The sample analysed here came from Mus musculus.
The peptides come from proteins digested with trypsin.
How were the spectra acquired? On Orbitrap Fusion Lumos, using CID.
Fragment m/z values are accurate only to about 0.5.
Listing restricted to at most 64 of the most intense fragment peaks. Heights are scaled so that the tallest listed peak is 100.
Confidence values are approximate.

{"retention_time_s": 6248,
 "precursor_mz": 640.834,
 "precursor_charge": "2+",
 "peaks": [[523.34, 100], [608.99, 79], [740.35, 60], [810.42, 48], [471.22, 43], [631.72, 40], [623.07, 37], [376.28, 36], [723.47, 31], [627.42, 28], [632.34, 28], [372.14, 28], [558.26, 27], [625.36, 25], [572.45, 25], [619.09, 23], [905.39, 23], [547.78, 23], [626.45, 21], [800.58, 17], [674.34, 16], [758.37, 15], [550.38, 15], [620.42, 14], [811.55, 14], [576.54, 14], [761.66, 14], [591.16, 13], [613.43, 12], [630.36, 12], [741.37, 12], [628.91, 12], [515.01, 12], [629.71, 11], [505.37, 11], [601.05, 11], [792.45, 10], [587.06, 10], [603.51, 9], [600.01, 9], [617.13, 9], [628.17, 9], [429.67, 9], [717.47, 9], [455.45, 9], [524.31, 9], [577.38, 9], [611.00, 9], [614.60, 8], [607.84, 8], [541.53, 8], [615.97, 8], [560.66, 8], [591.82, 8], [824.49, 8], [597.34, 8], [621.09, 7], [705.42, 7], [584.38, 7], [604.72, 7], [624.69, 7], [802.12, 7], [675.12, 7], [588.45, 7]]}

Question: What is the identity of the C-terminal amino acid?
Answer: The residue is lysine (K).

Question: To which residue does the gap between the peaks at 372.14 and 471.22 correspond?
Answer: Delta = 99.08; match: valine (V) (residue mass 99.07).

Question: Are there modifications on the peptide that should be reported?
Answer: Yes, record acetylation on the N-terminus, oxidation on M8 and a TMT 6/10/11-plex tag on K9.

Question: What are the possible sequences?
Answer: (ac)-AEEVSSLM(ox)K(tmt)
Probability correct: 99%

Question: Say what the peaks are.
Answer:
b3	372.14
y1	376.28
y6++	455.45
b4	471.22
y2	523.34
y2 M+1	524.31
b5	558.26
y8++	584.38
parent-H2O++	631.72
y4-H2O	705.42
y4	723.47
b7-H2O	740.35
b7-H2O M+1	741.37
b7	758.37
y5-H2O	792.45
y5	810.42
y5 M+1	811.55
b8	905.39

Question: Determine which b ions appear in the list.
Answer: b3, b4, b5, b7 and b8.

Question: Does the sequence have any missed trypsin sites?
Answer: No.

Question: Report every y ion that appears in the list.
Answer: y1, y2, y4, y5, y6 and y8.

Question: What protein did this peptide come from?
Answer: 7-methylguanosine phosphate-specific 5'-nucleotidase (Nt5c3b, Q3UFY7), residues 2 to 10.